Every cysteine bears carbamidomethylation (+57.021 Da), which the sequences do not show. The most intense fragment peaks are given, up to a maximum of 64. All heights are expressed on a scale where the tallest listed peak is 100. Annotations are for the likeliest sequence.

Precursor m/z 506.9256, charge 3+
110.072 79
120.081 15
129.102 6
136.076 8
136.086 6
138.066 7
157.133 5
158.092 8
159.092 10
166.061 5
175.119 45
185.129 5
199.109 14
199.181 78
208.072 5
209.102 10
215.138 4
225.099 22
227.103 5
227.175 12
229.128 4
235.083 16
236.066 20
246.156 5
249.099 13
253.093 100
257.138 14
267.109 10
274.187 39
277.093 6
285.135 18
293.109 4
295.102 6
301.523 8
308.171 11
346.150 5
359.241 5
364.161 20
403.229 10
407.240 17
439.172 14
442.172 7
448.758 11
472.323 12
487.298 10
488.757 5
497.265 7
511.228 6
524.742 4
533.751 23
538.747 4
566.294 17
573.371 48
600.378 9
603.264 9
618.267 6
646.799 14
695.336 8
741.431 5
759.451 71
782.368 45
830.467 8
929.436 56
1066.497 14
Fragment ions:
mz,ion
175.119,y1 +R
274.187,y2 +V
403.229,y3 +E
566.294,y4 +Y
695.336,y5 +E
782.368,y6 +S
929.436,y7 +F
1066.497,y8 +H
533.751,y8++
646.799,y10++ +PE
227.175,b2 +LL
158.092,y1-NH3
524.742,y8-H2O++
199.181,a2
199.109,int(PE-CO)
227.103,int(PE)
249.099,int(EH-H2O)
257.138,int(HF-CO)
267.109,int(EH)
285.135,int(HF)
346.150,int(PEH-H2O)
364.161,int(PEH)
511.228,int(PEHF)
110.072,imm(H)
120.081,imm(F)
136.076,imm(Y)
Candidate peptides:
  LLPEHFSEYEVR (99%)
Precursor mass error: +2.3 ppm; Intensity explained: 53%; Cleavages seen: 9 of 11; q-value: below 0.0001; Residues whose order the peaks leave open: P3-E4

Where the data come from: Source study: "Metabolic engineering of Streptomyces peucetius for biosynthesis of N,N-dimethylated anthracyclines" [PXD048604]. Origin (species): Streptomyces peucetius subsp. caesius. The protease used was trypsin. Instrument: Q Exactive HF (fragmentation by HCD).